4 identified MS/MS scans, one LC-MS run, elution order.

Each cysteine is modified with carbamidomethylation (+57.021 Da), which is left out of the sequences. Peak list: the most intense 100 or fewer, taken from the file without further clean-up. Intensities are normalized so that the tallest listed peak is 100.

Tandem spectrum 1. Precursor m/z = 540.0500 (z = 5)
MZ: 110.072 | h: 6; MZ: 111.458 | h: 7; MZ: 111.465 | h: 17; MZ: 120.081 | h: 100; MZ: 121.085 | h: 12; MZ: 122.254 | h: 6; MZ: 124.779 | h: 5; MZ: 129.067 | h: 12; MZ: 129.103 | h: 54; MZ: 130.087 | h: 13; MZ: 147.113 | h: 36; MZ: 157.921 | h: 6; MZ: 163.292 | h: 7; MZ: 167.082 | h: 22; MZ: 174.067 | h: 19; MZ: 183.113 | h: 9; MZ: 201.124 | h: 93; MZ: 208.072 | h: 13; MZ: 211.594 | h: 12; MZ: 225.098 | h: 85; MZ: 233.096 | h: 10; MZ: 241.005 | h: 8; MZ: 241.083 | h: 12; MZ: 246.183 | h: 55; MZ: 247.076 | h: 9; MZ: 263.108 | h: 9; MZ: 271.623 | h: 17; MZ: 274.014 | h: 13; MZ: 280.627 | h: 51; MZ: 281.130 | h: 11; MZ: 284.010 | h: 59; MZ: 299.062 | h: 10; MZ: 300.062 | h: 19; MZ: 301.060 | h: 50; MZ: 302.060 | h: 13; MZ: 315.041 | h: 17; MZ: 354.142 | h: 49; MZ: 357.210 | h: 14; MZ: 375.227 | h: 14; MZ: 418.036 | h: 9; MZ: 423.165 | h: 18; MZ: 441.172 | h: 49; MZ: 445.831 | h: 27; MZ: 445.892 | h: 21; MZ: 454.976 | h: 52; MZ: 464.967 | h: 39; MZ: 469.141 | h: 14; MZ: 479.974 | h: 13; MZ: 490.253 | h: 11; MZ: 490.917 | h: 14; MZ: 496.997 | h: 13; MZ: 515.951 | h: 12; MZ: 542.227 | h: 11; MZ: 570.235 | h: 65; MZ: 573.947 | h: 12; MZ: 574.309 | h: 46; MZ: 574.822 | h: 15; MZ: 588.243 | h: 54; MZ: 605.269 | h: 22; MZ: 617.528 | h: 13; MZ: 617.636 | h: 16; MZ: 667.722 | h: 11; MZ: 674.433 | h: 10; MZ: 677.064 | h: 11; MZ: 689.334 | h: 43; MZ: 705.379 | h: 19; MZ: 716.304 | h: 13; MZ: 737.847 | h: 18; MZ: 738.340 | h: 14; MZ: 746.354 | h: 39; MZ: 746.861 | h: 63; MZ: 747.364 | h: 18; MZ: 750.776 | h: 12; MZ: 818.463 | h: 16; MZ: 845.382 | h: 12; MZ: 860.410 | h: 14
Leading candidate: SHESFQEM[Oxidation]DLNDDWKLSKDEVK
Conf.: 95%
Modified residues: oxidation on M8
Calculated monoisotopic mass: 2695.2072 Da
Interpreted peaks:
y1 147.113
y2 246.183
y3 375.227
y4 490.253
y6 705.379
y7 818.463
b2 225.098
b3 354.142
b4 441.172
b5 588.243
b6 716.304
y1-H2O 129.103
y1-NH3 130.087
y3-H2O 357.210
b4-H2O 423.165
b5-H2O 570.235
imm(H) 110.072
imm(F) 120.081
imm(F) M+1 121.085

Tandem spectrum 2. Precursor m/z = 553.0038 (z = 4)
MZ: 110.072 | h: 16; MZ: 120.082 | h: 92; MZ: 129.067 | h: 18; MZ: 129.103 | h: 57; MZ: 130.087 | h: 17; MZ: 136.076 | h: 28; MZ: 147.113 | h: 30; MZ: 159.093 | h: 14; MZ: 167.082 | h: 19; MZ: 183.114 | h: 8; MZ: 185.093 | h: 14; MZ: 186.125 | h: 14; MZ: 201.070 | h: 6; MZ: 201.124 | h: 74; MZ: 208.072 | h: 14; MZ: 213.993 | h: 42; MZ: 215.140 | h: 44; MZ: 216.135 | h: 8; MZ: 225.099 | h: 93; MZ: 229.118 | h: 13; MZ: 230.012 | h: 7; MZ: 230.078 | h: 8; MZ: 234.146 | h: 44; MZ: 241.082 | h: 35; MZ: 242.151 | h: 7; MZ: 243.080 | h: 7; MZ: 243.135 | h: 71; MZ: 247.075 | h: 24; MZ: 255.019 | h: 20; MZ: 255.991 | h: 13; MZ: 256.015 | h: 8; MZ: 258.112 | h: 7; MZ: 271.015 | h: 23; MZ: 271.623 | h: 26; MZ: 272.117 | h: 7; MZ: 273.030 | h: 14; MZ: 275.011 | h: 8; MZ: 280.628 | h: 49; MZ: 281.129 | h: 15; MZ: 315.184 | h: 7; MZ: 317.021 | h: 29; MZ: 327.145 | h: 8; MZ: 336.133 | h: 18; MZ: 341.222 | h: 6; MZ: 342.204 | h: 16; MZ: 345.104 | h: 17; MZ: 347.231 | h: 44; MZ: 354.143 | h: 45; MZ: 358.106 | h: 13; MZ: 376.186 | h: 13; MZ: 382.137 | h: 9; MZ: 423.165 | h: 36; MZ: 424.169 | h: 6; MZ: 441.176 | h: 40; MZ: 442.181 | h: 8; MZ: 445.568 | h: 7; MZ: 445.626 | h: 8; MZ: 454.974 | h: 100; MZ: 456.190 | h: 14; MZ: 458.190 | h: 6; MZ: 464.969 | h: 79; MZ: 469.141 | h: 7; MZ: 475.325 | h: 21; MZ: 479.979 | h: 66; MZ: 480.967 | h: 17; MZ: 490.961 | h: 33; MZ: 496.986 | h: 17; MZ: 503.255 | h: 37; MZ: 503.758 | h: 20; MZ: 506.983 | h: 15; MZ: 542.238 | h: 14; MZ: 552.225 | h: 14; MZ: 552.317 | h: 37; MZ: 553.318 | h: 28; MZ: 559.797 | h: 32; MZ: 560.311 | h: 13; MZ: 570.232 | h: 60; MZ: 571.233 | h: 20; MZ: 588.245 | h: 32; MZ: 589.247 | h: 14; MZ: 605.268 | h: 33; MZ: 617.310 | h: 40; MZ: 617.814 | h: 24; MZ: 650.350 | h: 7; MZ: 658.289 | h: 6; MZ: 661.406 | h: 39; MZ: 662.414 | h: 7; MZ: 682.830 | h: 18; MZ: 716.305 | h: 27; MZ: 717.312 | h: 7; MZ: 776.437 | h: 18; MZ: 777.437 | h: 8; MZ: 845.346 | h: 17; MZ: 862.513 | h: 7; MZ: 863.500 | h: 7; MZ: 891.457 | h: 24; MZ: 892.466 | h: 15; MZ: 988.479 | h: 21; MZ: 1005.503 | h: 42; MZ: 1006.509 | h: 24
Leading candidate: SHESFQEMDLNDDWKLSK
Conf.: 99%
Modified residues: none
Calculated monoisotopic mass: 2207.9793 Da
Interpreted peaks:
y1 147.113
y2 234.146
y3 347.231
y4 475.325
y5 661.406
y6 776.437
y7 891.457
y8 1005.503
y8++ 503.255
y9++ 559.797
y10++ 617.310
y11++ 682.830
b2 225.099
b3 354.143
b4 441.176
b5 588.245
b6 716.305
b7 845.346
y1-H2O 129.103
y1-NH3 130.087
y2-H2O 216.135
y8-NH3 988.479
b3-H2O 336.133
b4-H2O 423.165
b5-H2O 570.232
LS-H2O internal 183.114
LS internal 201.124
DL internal 229.118
ND internal 230.078
MD internal 247.075
WK internal 315.184
NDD internal 345.104
DLND internal 458.190
imm(H) 110.072
imm(F) 120.082
imm(W) 159.093
b4-H2O M+1 424.169
b4 M+1 442.181
y8++ M+1 503.758
b5-H2O M+1 571.233
b5 M+1 589.247
y10++ M+1 617.814
y5 M+1 662.414
b6 M+1 717.312
y6 M+1 777.437
y7 M+1 892.466
y8 M+1 1006.509

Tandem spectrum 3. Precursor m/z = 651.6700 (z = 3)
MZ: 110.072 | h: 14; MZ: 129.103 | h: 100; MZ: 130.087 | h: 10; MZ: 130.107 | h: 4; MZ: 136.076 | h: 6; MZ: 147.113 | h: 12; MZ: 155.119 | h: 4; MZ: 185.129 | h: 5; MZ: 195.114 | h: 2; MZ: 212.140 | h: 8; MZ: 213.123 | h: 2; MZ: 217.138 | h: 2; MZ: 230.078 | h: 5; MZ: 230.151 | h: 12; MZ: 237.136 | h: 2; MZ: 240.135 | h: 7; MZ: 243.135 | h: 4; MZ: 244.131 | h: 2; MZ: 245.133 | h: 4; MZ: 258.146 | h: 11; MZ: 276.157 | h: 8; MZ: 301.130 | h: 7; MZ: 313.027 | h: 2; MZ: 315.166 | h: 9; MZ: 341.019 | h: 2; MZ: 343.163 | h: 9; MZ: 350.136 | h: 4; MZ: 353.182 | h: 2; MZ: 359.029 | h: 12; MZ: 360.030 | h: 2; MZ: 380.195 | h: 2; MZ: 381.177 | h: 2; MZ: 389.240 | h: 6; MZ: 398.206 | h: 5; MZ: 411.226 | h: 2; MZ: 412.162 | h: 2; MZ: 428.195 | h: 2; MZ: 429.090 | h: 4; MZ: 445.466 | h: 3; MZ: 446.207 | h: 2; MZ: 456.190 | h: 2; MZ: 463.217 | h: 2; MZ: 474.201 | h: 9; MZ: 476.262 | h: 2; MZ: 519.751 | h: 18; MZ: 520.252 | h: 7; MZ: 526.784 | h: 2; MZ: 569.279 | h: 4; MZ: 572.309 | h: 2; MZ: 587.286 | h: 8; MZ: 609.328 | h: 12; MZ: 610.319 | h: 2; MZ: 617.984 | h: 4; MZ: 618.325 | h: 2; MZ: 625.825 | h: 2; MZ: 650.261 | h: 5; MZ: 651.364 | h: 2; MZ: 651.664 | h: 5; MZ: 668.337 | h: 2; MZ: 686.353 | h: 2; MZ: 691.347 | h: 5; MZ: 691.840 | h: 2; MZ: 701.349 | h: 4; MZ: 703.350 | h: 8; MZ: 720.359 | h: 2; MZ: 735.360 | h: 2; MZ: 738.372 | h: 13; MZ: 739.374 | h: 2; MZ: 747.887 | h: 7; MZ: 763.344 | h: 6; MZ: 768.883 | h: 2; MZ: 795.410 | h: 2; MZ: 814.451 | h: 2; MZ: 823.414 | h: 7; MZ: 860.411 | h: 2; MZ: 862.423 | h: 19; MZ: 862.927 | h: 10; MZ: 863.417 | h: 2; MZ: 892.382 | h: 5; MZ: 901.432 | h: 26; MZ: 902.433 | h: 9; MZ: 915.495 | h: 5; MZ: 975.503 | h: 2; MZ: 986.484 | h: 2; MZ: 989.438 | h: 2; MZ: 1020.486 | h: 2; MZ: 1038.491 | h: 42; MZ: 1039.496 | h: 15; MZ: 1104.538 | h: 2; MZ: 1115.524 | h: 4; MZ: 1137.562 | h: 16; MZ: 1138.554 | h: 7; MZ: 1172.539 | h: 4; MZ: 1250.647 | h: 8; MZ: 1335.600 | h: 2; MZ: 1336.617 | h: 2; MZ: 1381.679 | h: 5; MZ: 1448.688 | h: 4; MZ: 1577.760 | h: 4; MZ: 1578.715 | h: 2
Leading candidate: TKGGDLMLVHYEGYLEK
Conf.: 90%
Modified residues: none
Calculated monoisotopic mass: 1951.9713 Da
Interpreted peaks:
y1 147.113
y2 276.157
y3 389.240
y5 609.328
y6 738.372
y7 901.432
y8 1038.491
y8++ 519.751
y9 1137.562
y9++ 569.279
y10 1250.647
y10++ 625.825
y11 1381.679
y11++ 691.347
y12++ 747.887
y15++ 862.423
y16+++ 617.984
b2 230.151
b6 572.309
b7 703.350
b9 915.495
b10++ 526.784
b13++ 701.349
y1-H2O 129.103
y1-NH3 130.087
y2-H2O 258.146
y6-H2O 720.359
y8-H2O 1020.486
b2-H2O 212.140
b2-NH3 213.123
parent+++ 651.664
LM-CO internal 217.138
GGD internal 230.078
VH internal 237.136
LE internal 243.135
LM internal 245.133
HY internal 301.130
GGDL internal 343.163
YEG internal 350.136
EGYL internal 463.217
imm(H) 110.072
imm(Y) 136.076
y1-H2O M+1 130.107
y8++ M+1 520.252
y6 M+1 739.374
y15++ M+1 862.927
y7 M+1 902.433
y8 M+1 1039.496

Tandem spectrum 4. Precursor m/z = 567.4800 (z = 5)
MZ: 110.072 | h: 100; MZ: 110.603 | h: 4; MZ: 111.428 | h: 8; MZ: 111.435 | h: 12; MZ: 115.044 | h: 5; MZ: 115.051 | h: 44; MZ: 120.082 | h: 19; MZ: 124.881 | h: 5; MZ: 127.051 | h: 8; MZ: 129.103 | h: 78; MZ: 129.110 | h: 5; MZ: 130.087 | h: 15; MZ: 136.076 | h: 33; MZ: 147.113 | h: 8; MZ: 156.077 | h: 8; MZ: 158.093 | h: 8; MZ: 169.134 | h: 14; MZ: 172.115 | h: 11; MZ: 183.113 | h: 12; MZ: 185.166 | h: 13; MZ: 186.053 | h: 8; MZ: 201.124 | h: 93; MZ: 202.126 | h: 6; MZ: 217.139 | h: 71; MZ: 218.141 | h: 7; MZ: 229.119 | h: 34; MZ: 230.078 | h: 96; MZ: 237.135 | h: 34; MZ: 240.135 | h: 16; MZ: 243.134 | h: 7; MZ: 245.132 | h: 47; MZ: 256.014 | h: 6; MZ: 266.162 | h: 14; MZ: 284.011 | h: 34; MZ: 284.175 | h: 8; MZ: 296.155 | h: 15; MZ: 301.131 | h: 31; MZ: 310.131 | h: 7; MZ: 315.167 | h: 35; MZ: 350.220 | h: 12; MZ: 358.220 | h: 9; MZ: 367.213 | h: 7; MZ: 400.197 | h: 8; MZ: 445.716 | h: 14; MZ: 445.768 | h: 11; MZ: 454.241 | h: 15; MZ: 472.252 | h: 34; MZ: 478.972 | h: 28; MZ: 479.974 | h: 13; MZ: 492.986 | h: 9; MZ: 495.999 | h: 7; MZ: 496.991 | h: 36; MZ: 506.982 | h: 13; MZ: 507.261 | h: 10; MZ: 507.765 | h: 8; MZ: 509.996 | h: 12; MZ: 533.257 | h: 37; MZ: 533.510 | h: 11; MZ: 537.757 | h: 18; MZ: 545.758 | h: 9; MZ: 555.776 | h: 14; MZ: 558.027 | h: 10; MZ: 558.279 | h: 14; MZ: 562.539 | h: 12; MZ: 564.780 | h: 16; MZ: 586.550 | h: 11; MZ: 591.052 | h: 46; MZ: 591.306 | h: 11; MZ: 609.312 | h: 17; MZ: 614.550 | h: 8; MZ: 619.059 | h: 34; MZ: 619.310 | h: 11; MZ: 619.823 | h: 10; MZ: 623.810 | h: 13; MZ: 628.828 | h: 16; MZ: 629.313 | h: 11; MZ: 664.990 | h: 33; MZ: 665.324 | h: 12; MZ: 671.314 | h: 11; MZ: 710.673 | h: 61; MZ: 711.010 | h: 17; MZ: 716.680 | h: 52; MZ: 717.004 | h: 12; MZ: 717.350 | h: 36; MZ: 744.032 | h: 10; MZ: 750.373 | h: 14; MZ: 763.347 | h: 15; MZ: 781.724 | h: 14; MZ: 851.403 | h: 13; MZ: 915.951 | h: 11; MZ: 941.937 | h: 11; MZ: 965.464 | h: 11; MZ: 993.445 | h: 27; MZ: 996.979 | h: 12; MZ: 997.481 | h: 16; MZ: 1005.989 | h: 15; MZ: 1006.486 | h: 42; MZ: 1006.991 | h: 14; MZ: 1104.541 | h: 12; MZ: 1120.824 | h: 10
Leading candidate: GGDLMLVHYEGYLEKDGSLFHSTHK
Conf.: 90%
Modified residues: none
Calculated monoisotopic mass: 2832.3541 Da
Interpreted peaks:
y1 147.113
y2 284.175
y4 472.252
y5 609.312
y9++ 507.261
y10++ 564.780
y11++ 628.828
y17++ 1005.989
y18+++ 716.680
b2 115.051
b3 230.078
y1-H2O 129.103
y1-NH3 130.087
y2-H2O 266.162
y3-H2O 367.213
y4-H2O 454.241
y5-H2O 591.306
y5-H2O++ 296.155
y10-H2O++ 555.776
y11-H2O++ 619.823
y16-NH3++ 915.951
y17-H2O++ 996.979
y17-NH3++ 997.481
b20-NH3++ 1104.541
LVH internal 350.220
LML internal 358.220
VHY internal 400.197
imm(H) 110.072
imm(F) 120.082
imm(Y) 136.076
y9++ M+1 507.765

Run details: Sampled organism(s): Homo sapiens. Protein digestion was performed with trypsin. MS/MS fragmentation: HCD.